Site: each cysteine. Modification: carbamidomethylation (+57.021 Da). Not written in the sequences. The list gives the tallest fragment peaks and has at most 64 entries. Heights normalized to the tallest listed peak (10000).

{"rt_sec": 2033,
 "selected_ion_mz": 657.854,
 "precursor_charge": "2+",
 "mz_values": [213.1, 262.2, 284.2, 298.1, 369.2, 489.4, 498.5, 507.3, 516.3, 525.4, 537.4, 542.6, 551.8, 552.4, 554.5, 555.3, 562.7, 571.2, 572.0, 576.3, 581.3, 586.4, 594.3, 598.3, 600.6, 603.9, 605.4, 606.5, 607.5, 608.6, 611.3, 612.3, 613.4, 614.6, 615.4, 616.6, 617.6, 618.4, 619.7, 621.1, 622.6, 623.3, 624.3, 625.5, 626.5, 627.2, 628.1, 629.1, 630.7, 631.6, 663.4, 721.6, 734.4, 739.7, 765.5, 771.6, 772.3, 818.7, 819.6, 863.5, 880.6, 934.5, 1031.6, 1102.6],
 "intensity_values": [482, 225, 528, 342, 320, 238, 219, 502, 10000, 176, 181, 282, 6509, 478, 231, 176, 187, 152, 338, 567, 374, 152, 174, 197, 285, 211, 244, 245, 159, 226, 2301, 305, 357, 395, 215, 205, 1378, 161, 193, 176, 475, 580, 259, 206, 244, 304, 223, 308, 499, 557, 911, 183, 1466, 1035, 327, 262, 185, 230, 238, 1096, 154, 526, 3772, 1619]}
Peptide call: VIAPAEASSNLSR (99%)
Elemental formula: C55H95N17O20
Calculated mass: 1313.6939 Da
Explained intensity: 62%
Bond coverage: 9 of 12
Neutral mass: 1313.693 Da
Specificity: one end was not made by the enzyme
Order not fixed by the main ion series: V1-I2, N10-L11, S12-R13
Annotated peaks: 262.2 y2, 489.4 y4, 576.3 y5, 663.4 y6, 734.4 y7, 863.5 y8, 934.5 y9, 1031.6 y10, 516.3 y10^2+, 1102.6 y11, 551.8 y11^2+, 213.1 b2, 284.2 b3, 581.3 b6

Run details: The protease used was trypsin. Fragment masses are of low resolution, good to about 0.5 m/z.